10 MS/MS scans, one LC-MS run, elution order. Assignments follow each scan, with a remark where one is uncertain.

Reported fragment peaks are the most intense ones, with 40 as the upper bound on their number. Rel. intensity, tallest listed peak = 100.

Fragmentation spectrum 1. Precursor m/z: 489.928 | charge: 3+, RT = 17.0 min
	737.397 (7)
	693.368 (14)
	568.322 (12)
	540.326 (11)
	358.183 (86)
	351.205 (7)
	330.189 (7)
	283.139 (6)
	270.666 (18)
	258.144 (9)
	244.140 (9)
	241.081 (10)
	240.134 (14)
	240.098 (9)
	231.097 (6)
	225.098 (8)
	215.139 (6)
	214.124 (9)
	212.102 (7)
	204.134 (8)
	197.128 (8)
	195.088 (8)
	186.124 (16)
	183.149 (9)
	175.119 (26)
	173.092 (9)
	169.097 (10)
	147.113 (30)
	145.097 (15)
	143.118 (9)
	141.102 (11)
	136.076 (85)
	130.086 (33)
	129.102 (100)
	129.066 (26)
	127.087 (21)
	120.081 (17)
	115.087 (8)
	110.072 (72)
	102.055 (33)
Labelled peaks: y1 (147.113), y2 (204.134), y3 (351.205), y6 (737.397), b2 (244.140), b3 (358.183), b5 (568.322), y1-H2O (129.102), y1-NH3 (130.086), y2-H2O (186.124), a3 (330.189), a5 (540.326), immonium F (120.081), immonium Y (136.076)
Putative peptide: SRNPIYSNK(cam)FGK - fair

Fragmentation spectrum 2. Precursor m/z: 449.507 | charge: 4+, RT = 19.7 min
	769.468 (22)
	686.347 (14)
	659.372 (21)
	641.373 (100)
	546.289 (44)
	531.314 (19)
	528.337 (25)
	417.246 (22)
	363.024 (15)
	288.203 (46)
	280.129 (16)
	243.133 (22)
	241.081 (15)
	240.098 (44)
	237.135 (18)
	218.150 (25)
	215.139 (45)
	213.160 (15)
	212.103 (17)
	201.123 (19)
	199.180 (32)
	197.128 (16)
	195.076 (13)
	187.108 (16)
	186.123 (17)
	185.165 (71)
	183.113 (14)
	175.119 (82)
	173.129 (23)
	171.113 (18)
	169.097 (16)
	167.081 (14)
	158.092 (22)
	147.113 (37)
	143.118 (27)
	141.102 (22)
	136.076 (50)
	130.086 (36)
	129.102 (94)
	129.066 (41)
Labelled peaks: -
Putative peptide: no peptide assigned

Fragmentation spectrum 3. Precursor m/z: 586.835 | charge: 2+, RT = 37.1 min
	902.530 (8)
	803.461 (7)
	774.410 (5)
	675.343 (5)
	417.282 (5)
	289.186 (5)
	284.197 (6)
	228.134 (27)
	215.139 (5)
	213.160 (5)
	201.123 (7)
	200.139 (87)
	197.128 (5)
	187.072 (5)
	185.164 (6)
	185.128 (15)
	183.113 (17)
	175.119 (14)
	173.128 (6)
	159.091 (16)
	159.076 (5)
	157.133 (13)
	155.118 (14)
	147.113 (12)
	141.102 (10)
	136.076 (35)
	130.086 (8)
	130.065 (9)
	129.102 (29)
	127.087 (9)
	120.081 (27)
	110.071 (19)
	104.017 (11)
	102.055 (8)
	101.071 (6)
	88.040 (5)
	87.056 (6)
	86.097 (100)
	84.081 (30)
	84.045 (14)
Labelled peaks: -
Putative peptide: none found

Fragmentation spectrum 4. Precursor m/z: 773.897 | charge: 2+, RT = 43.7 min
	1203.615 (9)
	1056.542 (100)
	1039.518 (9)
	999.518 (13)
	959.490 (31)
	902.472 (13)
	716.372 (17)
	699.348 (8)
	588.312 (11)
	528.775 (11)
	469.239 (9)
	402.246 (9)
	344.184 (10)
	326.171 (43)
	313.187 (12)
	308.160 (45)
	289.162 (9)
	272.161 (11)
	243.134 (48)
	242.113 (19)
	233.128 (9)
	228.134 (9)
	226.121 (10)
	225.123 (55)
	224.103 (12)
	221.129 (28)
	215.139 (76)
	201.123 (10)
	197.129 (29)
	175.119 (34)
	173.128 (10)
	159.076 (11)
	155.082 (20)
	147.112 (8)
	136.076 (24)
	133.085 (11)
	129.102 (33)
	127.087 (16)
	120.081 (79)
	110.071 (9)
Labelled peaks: y1 (175.119), y2 (289.162), y3 (402.246), y5 (716.372), y7 (902.472), y9 (1056.542), y9++ (528.775), y10 (1203.615), b2 (243.134), b3 (344.184), b5 (588.312), b9 (959.490), y5-NH3 (699.348), y9-NH3 (1039.518), b2-H2O (225.123), b3-H2O (326.171), a2 (215.139), internal PG-CO (127.087), internal PG (155.082), internal PGS-H2O (224.103), internal VQ (228.134), internal PGS (242.113), internal PGSVQ (469.239), immonium F (120.081)
Putative peptide: ELTFPGSVQE(cam)INR - fair

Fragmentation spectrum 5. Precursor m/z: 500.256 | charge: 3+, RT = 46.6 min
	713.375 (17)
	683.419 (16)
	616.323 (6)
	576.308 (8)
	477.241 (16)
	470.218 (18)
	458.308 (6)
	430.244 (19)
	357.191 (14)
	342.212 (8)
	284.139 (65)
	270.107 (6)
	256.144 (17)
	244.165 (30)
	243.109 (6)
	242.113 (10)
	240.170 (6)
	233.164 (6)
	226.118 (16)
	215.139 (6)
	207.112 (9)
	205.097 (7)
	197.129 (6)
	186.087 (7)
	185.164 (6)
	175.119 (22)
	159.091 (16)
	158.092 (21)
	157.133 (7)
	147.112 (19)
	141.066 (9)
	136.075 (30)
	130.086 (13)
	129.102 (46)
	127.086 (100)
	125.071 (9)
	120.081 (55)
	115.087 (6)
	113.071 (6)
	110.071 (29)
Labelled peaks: y1 (147.112), b2 (186.087), y1-H2O (129.102), y1-NH3 (130.086), a2 (158.092), immonium H (110.071), immonium F (120.081), immonium Y (136.075)
Putative peptide: NALAYATHTFFNK at M+1 - speculative

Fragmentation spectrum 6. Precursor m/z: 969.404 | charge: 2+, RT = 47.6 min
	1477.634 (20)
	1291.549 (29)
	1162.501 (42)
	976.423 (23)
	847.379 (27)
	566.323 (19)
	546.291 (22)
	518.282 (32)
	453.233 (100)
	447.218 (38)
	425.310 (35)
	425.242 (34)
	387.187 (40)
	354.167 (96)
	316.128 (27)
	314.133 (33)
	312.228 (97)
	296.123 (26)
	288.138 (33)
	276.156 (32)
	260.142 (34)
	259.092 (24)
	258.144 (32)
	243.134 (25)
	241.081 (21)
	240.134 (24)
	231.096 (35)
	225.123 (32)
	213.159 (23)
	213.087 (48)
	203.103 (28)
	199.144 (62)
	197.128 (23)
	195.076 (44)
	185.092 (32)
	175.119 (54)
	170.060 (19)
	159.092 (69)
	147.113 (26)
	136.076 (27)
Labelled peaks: y1 (175.119), y7 (847.379), y8 (976.423), y9 (1162.501), y10 (1291.549), y11 (1477.634), b2 (231.096), b2-H2O (213.087), b3-H2O (314.133), a2 (203.103), immonium W (159.092)
Putative peptide: ETTEWEWEE(me)EEEAAR - speculative; ETTEWEWEEE(me)EEAAR - speculative; ETTEWEWEEEEE(me)AAR - speculative; ETTEWEWEEEE(me)EAAR - speculative
Too few site-determining ions to place the modification firmly.

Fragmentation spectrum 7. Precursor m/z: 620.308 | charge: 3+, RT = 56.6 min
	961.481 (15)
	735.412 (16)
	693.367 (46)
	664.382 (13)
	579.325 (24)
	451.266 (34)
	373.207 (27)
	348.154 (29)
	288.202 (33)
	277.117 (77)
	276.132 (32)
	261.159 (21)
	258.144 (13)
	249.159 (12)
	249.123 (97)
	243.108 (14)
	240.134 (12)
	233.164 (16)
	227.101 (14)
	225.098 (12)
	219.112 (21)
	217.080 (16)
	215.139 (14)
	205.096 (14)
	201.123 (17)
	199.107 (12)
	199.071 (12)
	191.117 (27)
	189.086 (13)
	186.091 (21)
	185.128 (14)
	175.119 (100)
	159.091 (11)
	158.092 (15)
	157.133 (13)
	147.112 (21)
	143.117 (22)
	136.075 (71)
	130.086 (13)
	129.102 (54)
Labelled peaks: y1 (175.119), y2 (288.202), y3 (451.266), y4 (579.325), y5 (693.367), b2 (277.117), b3 (348.154), y1-NH3 (158.092), y7-NH3 (961.481), a2 (249.123), internal SE-CO (189.086), internal AF-CO (191.117), internal SE-H2O (199.071), internal LS (201.123), internal FG (205.096), internal SE (217.080), internal AF (219.112), internal GLS-H2O (240.134), internal NQ (243.108), internal GLS (258.144), internal AFG (276.132), immonium Y (136.075)
Putative peptide: FEAFGLSENK(carb)NQYLR - good
Order not fixed by the main ion series: F1-E2, F4-K10

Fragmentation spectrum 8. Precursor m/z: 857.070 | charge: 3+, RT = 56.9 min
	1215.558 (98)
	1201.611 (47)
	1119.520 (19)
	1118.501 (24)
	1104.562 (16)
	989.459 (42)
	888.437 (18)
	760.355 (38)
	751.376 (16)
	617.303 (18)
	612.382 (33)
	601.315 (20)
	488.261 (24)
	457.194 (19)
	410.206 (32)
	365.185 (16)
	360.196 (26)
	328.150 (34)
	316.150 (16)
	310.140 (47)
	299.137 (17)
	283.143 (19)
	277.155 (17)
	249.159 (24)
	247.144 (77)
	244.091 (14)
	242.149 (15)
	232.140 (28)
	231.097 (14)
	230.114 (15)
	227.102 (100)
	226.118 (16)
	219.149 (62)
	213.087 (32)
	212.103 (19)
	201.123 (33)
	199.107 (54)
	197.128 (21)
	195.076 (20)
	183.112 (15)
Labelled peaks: y2 (232.140), y3 (360.196), y4 (488.261), y5 (617.303), y6 (760.355), y8 (989.459), y9 (1118.501), y10 (1215.558), b2 (247.144), b3 (410.206), b7 (751.376), a2 (219.149), internal PET-H2O (310.140), internal PET (328.150), internal PETE (457.194)
Putative peptide: VFYLGGNPETEFPETQE(me)EQQGR - good
Order not fixed by the main ion series: V1-F2, L4-N7, P8-F12, T15-Q16, G21-R22

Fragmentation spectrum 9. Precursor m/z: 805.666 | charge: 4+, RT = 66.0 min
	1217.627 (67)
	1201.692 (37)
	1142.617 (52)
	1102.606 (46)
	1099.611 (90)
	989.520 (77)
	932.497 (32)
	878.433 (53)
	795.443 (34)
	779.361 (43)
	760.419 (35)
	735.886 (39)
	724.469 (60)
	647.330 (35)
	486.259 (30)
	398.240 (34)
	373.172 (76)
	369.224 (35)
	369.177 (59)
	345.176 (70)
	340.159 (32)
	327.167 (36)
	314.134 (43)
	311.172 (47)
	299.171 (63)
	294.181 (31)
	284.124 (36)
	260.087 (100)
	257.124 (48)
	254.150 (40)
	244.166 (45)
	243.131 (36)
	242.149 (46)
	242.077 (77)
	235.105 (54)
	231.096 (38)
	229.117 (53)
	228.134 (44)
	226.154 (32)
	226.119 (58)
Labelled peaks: y10 (1099.611), b3 (260.087), b4 (373.172), b5 (486.259), b3-H2O (242.077), a4 (345.176)
Putative peptide: GSDILGAVTETVSDIGSSM(ox)IK(carb)PIDNANTKVK - speculative; GSDILGAVTETVSDIGSSM(ox)IKPIDNANTK(carb)VK - speculative
Too few site-determining ions to place the modification firmly.

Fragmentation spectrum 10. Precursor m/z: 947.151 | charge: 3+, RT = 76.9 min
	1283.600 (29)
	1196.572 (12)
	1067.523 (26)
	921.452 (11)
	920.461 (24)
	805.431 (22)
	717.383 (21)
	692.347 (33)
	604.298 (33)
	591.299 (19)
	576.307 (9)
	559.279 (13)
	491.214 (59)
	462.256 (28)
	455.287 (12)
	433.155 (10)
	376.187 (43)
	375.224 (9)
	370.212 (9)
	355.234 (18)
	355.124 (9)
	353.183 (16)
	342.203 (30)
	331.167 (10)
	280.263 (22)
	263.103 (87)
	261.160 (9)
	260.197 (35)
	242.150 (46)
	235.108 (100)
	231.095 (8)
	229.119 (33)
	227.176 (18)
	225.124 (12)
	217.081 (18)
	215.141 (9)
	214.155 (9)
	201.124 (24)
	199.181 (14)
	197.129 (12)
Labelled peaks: y2 (260.197), y3 (375.224), y4 (462.256), y5 (591.299), y6 (692.347), y7 (805.431), y8 (920.461), y9 (1067.523), y10 (1196.572), y11 (1283.600), b2 (263.103), b3 (376.187), b4 (491.214), b5 (604.298), b6 (717.383), a2 (235.108), a5 (576.307), internal LT-H2O (197.129), internal IL-CO (199.181), internal LS (201.124), internal LQ-CO (214.155), internal LT (215.141), internal SE (217.081), internal IL (227.176), internal LD (229.119), internal TE (231.095), internal LQ (242.150), internal FL (261.160), internal LDI (342.203), internal LLQ (355.234), internal TESD (433.155), internal LDIL (455.287)
Putative peptide: DFLDILLQLQADGLSEFDLTESDLK at M+1 - firm
Order not fixed by the main ion series: D1-F2, L7-L14, L24-K25

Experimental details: Protease: trypsin. How were the ions fragmented? By HCD.